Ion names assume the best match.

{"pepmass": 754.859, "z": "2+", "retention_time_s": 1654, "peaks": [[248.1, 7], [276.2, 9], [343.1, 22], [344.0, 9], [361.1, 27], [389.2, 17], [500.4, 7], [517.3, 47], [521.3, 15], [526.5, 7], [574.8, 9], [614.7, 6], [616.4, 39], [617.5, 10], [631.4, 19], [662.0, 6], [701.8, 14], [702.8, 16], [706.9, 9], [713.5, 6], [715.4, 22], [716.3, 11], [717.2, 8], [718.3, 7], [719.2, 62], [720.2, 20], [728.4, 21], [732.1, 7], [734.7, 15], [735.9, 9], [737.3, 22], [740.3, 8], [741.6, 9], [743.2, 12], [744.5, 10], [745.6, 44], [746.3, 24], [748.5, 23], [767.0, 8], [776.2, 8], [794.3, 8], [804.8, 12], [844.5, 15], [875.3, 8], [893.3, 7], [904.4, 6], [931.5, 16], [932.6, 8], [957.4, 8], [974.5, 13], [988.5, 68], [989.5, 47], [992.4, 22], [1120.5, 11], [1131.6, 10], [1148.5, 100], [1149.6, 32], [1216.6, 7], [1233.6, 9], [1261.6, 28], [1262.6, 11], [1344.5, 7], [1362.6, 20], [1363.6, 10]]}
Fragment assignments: [(276.2, "y2"), (389.2, "y3"), (517.3, "y4"), (616.4, "y5"), (715.4, "y6"), (844.5, "y7"), (931.5, "y8"), (988.5, "y9"), (1148.5, "y10"), (574.8, "y10(2+)"), (1261.6, "y11"), (631.4, "y11(2+)"), (248.1, "b2"), (361.1, "b3"), (794.3, "b7"), (893.3, "b8"), (992.4, "b9"), (1120.5, "b10"), (1233.6, "b11"), (1362.6, "b12"), (343.1, "b3-H2O"), (776.2, "b7-H2O"), (875.3, "b8-H2O"), (974.5, "b9-H2O"), (1216.6, "b11-NH3"), (1344.5, "b12-H2O"), (745.6, "parent-H2O(2+)"), (617.5, "y5 isotope"), (716.3, "y6 isotope"), (932.6, "y8 isotope"), (989.5, "y9 isotope"), (1149.6, "y10 isotope"), (1262.6, "y11 isotope"), (1363.6, "b12 isotope")]
Call: C[Carbamidomethyl]SIC[Carbamidomethyl]GSEVVQLEK (prob. 0.99)
Intensity explained: 65%; Bonds covered: 11 of 12; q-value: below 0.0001; Protein: Leucine--tRNA ligase (leuS, A0ABT5UUW2); Organism: Eubacterium limosum

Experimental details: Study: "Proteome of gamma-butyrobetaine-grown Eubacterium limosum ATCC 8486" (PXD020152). Source organism: Eubacterium limosum. Sample conditions: strain: ATCC 8486; genome: CP019962.1; material: cells; treatment: gamma-butyrobetaine as growth substrate; dose: 50 mM; medium: defined anaerobic low salt medium. The protein sample was treated with trypsin for digestion. Instrument used: Orbitrap Fusion. MS2 resolution: low (0.5 m/z tolerance).